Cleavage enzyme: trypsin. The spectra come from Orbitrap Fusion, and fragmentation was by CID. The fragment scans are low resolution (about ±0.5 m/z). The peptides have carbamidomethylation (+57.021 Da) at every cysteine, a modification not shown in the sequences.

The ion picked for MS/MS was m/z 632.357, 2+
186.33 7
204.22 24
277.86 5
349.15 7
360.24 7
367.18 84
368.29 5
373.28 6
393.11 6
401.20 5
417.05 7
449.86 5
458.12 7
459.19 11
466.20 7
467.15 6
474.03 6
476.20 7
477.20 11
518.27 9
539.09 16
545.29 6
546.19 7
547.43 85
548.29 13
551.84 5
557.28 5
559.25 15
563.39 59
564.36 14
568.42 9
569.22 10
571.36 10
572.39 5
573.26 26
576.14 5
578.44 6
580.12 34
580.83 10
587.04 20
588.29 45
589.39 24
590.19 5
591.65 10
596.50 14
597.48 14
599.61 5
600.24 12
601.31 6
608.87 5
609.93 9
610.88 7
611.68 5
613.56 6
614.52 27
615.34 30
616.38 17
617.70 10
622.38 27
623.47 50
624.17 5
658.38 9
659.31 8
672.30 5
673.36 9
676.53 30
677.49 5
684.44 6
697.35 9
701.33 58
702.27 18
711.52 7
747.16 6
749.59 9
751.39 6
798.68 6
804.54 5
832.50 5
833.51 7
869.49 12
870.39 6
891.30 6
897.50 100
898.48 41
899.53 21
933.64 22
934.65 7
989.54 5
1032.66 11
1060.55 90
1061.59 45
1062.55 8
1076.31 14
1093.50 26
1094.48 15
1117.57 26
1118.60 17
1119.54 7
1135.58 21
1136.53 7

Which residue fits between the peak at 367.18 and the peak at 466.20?
The residue matching the gap of 99.02 is valine (V), residue mass 99.07.

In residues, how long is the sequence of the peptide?
The peptide is 11 residues long.

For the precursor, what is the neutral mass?
It is 1262.699 Da, since (m/z − 1.00728) × 2 gives that value.

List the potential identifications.
AVCTRLPVYGK - 99%

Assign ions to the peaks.
b8 at 897.50; b9 at 1060.55; y9 2+ at 547.43; y3 at 367.18; y5 at 563.39; b6 at 701.33; precursor-H2O 2+ at 623.47; b5 at 588.29; b9 isotope at 1061.59; b8 isotope at 898.48; y6 at 676.53; b10 at 1117.57; y9 at 1093.50; y2 at 204.22; y8 at 933.64; b6 isotope at 702.27; b10 isotope at 1118.60; y9 isotope at 1094.48; b10 2+ at 559.25; y5 isotope at 564.36; a8 at 869.49; b5-NH3 at 571.36; a6 at 673.36; y4 at 466.20; y3-H2O at 349.15; y8 isotope at 934.65; y5-H2O at 545.29; b6-NH3 at 684.44; y6 isotope at 677.49; y3 isotope at 368.29; y7 at 832.50; b5-NH3 isotope at 572.39